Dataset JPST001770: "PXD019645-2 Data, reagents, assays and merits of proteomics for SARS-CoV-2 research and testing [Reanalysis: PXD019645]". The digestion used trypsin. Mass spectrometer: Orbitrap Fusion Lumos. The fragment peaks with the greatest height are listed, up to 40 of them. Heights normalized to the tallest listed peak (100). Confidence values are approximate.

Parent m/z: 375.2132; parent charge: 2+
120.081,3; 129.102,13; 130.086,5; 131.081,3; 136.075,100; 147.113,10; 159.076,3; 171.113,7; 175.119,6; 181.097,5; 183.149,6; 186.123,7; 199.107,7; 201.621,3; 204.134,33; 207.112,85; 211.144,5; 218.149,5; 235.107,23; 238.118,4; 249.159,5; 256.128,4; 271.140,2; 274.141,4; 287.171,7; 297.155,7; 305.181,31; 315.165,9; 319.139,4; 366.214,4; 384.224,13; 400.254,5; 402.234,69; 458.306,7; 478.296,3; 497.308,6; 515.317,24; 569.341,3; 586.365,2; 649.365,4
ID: AYLPTGK
Match confidence: very strong
PTMs: none; Formula: C35H56N8O10; Precursor error: -0.1 ppm; Share of listed intensity explained: 87%; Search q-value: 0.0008; Precursor neutral mass: 748.412 Da
Fragment ions: y1-H2O (129.102), y1-NH3 (130.086), internal-TG-CO (131.081), imm(Y) (136.075), y1 (147.113), internal-TG (159.076), internal-PT-CO (171.113), internal-PT-H2O (181.097), internal-LP-CO (183.149), y2-H2O (186.123), internal-PT (199.107), y4++ (201.621), y2 (204.134), a2 (207.112), internal-LP (211.144), b2 (235.107), internal-PTG-H2O (238.118), y5-H2O++ (249.159), internal-PTG (256.128), y3-H2O (287.171), y3 (305.181), y4-H2O (384.224), y4 (402.234), y5-H2O (497.308), y5 (515.317)